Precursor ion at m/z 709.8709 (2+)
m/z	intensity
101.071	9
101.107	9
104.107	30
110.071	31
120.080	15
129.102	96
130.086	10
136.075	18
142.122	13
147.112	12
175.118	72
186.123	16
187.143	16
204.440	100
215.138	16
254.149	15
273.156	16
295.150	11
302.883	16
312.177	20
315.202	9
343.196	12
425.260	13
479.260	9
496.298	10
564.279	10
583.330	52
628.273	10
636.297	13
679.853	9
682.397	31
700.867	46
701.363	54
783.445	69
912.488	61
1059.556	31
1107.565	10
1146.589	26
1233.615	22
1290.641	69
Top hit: KGSSFQ(deam)TVSALHR - 99%
Calculated monoisotopic mass: 1417.7314 Da; Precursor error: -2.9 ppm; Cleavages seen: 12 of 12; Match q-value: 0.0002; Stretches of unproven order: none
Ion assignments:
101.071	9	unassigned
101.107	9	a1
104.107	30	unassigned
110.071	31	immonium H
120.080	15	immonium F
129.102	96	unassigned
130.086	10	unassigned
136.075	18	unassigned
142.122	13	unassigned
147.112	12	unassigned
175.118	72	y1
186.123	16	b2
187.143	16	unassigned
204.440	100	unassigned
215.138	16	unassigned
254.149	15	unassigned
273.156	16	b3
295.150	11	y2-NH3
302.883	16	unassigned
312.177	20	y2
315.202	9	unassigned
343.196	12	unassigned
425.260	13	y3
479.260	9	unassigned
496.298	10	y4
564.279	10	unassigned
583.330	52	y5
628.273	10	unassigned
636.297	13	b6
679.853	9	unassigned
682.397	31	y6
700.867	46	precursor-H2O^2
701.363	54	precursor-NH3^2
783.445	69	y7
912.488	61	y8
1059.556	31	y9
1107.565	10	b11
1146.589	26	y10
1233.615	22	y11
1290.641	69	y12

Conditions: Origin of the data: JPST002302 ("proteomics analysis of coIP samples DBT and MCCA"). The sample analysed here came from Mus musculus. Sample conditions: genotype: wild type; treatment: anti-MCCA antibody pull-down. Proteins were cut into peptides with trypsin. Which instrument and fragmentation? Q Exactive and HCD.